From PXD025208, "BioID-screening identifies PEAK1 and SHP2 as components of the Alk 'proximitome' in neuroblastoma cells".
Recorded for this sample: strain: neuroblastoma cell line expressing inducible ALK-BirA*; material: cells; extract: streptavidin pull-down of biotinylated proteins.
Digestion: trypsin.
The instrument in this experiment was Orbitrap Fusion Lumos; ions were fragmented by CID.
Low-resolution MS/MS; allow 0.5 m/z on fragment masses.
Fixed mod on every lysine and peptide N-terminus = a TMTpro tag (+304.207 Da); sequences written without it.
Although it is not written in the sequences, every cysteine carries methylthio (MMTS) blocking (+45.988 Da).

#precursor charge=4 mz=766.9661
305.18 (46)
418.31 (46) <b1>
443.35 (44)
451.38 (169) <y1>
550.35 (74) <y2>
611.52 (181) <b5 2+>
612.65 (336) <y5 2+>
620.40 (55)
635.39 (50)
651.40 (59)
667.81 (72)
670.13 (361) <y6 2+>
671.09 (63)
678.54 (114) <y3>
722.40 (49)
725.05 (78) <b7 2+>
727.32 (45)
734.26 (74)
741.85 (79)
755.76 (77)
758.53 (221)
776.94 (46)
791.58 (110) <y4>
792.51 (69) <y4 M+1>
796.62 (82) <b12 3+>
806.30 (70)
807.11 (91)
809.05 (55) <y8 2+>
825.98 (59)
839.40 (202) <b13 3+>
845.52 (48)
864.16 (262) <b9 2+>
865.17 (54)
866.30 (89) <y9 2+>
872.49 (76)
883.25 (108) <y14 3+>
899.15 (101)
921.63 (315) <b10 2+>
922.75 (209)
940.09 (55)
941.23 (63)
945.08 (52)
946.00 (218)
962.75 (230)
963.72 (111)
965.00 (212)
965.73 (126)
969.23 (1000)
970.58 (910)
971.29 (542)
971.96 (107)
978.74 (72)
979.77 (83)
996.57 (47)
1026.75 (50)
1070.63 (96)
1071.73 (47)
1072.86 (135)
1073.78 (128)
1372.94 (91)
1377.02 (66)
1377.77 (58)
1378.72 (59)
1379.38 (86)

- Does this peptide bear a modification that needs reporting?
  No.

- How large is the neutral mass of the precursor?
  3063.835 Da, from (m/z − 1.00728) × 4.

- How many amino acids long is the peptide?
  15 amino acid residues.

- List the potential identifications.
  LLKEEINYDDKLQVK (confidence 99%)

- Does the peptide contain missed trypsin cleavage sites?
  Missed after K3 and K11; count 2.

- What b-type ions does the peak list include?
  b1, b5, b7, b9, b10, b12 and b13.